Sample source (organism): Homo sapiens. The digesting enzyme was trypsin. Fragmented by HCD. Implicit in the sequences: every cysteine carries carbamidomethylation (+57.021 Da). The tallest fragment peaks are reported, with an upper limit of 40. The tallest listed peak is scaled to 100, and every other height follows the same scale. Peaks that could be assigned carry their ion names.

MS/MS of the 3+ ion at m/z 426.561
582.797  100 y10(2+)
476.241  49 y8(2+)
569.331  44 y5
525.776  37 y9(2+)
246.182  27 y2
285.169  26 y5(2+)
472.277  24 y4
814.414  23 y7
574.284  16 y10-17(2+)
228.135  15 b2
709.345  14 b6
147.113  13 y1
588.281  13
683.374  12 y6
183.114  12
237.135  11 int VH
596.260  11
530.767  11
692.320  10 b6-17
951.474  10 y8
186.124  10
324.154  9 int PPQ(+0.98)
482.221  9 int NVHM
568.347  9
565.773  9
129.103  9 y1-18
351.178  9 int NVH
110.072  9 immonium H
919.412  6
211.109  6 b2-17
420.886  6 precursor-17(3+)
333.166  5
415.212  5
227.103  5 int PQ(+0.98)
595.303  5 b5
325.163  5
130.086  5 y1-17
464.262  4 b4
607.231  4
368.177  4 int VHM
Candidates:
  LNVHMNPPQ(+0.98)VK [99%]
Modifications: deamidation on Q9
Calculated monoisotopic mass: 1276.6598 Da
Matched intensity: 84%
Bond coverage: 9 of 10
Observed mass: 1276.661 Da